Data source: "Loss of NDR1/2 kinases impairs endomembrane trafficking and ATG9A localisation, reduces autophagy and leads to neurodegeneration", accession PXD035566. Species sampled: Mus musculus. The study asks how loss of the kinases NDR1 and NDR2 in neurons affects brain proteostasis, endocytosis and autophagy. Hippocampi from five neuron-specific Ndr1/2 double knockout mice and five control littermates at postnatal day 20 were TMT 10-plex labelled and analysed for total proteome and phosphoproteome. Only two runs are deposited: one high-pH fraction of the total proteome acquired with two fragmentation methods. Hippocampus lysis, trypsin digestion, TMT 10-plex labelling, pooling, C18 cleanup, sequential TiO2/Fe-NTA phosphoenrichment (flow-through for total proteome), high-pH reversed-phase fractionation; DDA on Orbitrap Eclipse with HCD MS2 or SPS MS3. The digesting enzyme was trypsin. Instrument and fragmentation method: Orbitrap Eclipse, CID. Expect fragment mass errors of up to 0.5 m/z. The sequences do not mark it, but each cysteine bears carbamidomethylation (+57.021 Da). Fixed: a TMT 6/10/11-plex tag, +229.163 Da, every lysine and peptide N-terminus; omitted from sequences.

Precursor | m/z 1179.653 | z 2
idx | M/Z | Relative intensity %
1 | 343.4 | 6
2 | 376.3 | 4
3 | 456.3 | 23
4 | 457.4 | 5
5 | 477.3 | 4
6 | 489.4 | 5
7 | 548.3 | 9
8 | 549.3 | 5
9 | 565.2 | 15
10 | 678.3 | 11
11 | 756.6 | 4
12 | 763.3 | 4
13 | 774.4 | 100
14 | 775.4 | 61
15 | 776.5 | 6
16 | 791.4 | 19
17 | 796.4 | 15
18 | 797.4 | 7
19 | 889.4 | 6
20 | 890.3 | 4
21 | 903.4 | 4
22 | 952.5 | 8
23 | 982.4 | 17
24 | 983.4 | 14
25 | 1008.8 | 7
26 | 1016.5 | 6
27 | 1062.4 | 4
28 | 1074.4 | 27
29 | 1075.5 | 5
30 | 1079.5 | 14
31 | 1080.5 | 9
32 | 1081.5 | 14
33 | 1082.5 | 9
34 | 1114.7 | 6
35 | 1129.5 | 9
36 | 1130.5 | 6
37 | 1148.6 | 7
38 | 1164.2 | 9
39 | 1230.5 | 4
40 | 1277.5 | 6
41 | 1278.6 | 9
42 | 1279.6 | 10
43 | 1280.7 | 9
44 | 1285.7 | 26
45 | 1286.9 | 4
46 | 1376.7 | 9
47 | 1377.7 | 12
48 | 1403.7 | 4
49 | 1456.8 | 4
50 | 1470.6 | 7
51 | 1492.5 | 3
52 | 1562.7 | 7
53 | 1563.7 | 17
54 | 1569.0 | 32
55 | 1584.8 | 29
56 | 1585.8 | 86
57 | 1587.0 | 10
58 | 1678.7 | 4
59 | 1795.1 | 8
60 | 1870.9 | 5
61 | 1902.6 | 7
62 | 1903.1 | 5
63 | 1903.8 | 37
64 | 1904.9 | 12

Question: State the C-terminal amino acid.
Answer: That is lysine (K).

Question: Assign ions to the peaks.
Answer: y1 +K (376.3) | y2 +T (477.3) | y3 +A (548.3) | y5 +PE (774.4) | y6 +D (889.4) | y7 +W[Trp->Kynurenin] (1079.5) | y9 +VV (1277.5) | y10 +V (1376.7) | y12 +AD (1562.7) | y15 2+ +GAD (903.4) | y16 2+ +P (952.5) | b1 +I (343.4) | b2 +I (456.3) | b6 (796.4) | b8 +AD (982.4) | b9 +V (1081.5) | b11 +VV (1279.6) | b13 +W[Trp->Kynurenin]D (1584.8) | y7-NH3 (1062.4) | b2 isotope (457.4) | y5 isotope (775.4) | b6 isotope (797.4) | y6 isotope (890.3) | y7 isotope (1080.5) | b9 isotope (1082.5) | b11 isotope (1280.7)

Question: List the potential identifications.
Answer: IIPGADADVVVW[Trp->Kynurenin]DPEATK
Match confidence: 90%

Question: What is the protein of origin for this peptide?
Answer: Dihydropyrimidinase-related protein 5 (Dpysl5, Q9EQF6), residues 394 to 411.